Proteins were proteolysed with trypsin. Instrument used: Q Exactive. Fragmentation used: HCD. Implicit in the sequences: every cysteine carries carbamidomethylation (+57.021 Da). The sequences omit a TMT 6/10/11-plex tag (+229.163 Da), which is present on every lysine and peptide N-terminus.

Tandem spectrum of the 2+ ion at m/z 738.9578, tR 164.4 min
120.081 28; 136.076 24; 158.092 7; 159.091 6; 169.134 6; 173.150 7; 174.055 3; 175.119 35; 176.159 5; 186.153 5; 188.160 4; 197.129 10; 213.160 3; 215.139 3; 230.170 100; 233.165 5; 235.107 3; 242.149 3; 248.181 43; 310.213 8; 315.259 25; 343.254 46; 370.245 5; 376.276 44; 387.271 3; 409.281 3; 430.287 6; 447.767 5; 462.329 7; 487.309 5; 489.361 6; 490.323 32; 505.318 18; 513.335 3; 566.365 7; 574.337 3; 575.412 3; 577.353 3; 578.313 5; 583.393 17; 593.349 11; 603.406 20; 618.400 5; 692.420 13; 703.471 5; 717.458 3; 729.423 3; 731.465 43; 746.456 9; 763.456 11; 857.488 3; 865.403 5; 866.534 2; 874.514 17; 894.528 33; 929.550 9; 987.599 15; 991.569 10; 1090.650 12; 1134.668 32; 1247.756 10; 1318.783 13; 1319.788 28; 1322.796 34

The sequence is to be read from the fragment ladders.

The precursor at m/z 738.9578, charge 2+, has a neutral mass of 1475.901 Da.

Reading the y ions from the C-terminus, with water plus a proton (19.018) as the start:
y1 175.119: +156.101 = R
y3 387.271: +212.152 = a mass that would fit L/I + V
y5 583.393: +196.122 = a mass that would fit P + V
y6 746.456: +163.063 = Y
y7 874.514: +128.058 = Q
y8 987.599: +113.085 = L/I
y9 1134.668: +147.069 = F
Between the last y ion and the whole peptide (MH+): 342.24 = L/I with the terminal +229.16

From a start of one proton (1.007), the b ions read from the N-terminal end:
b1 343.254: +342.247 = L/I with the terminal +229.16
b2 490.323: +147.069 = F
b3 603.406: +113.083 = L/I
b4 731.465: +128.059 = Q
b5 894.528: +163.063 = Y
b7 1090.650: +196.122 = a mass that would fit P + V
What remains between the final b ion and the whole peptide (MH+, less water)? 368.25 = a gap (residues unknown)

These singly charged ions give only part of the sequence: LFLQY[196.122][212.152]R. L = Leu or Ile.

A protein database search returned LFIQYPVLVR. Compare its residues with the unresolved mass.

The gap of 196.122 is PV, calculated 196.121.
The gap of 212.152 is LV, calculated 212.152.
The whole peptide comes to 1475.907 Da, against 1475.901 measured.

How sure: 99%
What each peak is: 175.12 [y1 +R], 387.27 [y3 +LV], 583.39 [y5 +PV], 746.46 [y6 +Y], 874.51 [y7 +Q], 987.60 [y8 +I], 1134.67 [y9 +F], 343.25 [b1 +L], 490.32 [b2 +F], 603.41 [b3 +I], 731.47 [b4 +Q], 894.53 [b5 +Y], 1090.65 [b7 +PV], 158.09 [y1-NH3], 370.25 [y3-NH3], 566.37 [y5-NH3], 729.42 [y6-NH3], 857.49 [y7-NH3], 315.26 [a1], 462.33 [a2], 575.41 [a3], 703.47 [a4], 866.53 [a5], 169.13 [int(PV-CO)], 197.13 [int(PV)], 213.16 [int(VL)], 242.15 [int(IQ)], 310.21 [int(PVL)], 409.28 [int(PVLV)], 120.08 [imm. F], 136.08 [imm. Y], 230.17 [cleaved tag]